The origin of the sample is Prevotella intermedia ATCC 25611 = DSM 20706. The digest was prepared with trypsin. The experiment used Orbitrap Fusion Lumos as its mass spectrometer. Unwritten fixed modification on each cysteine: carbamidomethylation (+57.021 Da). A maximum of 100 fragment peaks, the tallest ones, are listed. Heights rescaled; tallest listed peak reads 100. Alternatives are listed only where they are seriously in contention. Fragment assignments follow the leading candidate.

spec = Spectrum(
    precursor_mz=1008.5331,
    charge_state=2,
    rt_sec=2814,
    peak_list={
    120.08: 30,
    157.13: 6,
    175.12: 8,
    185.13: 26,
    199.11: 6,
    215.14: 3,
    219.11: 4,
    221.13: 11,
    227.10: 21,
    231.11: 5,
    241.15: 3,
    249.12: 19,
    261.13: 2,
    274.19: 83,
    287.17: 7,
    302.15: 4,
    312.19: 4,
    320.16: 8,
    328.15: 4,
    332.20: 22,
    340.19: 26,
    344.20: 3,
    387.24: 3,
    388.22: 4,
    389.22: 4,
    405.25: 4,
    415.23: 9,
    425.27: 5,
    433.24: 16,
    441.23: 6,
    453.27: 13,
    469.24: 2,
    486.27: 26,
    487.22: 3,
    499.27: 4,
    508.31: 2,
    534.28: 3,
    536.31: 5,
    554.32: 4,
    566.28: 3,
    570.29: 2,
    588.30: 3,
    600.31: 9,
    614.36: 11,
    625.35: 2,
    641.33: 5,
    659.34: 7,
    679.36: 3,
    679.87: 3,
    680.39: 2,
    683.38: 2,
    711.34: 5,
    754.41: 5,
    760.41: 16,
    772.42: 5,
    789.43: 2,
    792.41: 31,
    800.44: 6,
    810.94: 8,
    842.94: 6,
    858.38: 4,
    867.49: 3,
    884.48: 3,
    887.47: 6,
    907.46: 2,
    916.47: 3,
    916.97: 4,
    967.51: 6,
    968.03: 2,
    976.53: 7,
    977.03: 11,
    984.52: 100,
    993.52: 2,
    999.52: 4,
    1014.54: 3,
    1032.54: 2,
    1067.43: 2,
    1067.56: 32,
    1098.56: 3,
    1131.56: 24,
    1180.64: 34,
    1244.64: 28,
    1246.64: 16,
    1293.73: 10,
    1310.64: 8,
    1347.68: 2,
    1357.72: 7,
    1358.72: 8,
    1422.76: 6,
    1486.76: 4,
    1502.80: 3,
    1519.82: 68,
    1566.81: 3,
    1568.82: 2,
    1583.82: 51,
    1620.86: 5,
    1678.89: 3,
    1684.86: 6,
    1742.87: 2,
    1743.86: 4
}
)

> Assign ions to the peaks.
y1	175.12
y2	274.19
y3	389.22
y4	486.27
y5	614.36
y6	800.44
y7	887.47
y8	984.52
y9	1131.56
y9++	566.28
y10	1244.64
y11	1357.72
y11++	679.36
y12	1486.76
y13	1583.82
y13++	792.41
y14	1684.86
y14++	842.94
y15++	916.47
b2	185.13
b3	332.20
b4	433.24
b6	659.34
b7	772.42
b9	1032.54
b15	1742.87
y4-NH3	469.24
y9-CH4SO	1067.56
y9-CH4SO++	534.28
y10-CH4SO	1180.64
y11-CH4SO	1293.73
y12-CH4SO	1422.76
y13-CH4SO	1519.82
y13-NH3	1566.81
y13-CH4SO++	760.41
y14-CH4SO	1620.86
y14-CH4SO++	810.94
y15-H2O++	907.46
b4-H2O	415.23
b6-H2O	641.33
b7-H2O	754.41
b8-H2O	867.49
b9-H2O	1014.54
a2	157.13
a4	405.25
precursor-CH4SO++	976.53
precursor-H2O++	999.52
int TP	199.11
int AF	219.11
int FT-CO	221.13
int PE	227.10
int FT-H2O	231.11
int FT	249.12
int IM[+15.9949]	261.13
int AFT-H2O	302.15
int AFT	320.16
int TPE	328.15
int PEI	340.19
int TPEI	441.23
int PEII	453.27
int PSWK	499.27
int PEIIM[+15.9949]	600.31
int PSWKPD	711.34
immonium F	120.08
y11++ isotope	679.87
y15++ isotope	916.97
precursor-CH4SO++ isotope	977.03
y11 isotope	1358.72
b15 isotope	1743.86

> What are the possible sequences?
1. LAFTPEIIM[+15.9949]PSWKPDVR | 99%

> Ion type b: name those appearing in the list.
b2, b3, b4, b6, b7, b9 and b15.

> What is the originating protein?
SbsA Ig-like domain-containing protein (CTM46_01715, A0A2D3LI35), residues 226 to 242 (shared; other genes: 13).

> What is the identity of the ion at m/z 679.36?
m/z 679.36 corresponds to y11++, i.e. the last 11 residues (IIMPSWKPDVR), charge 2+.

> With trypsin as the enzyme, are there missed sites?
None were missed.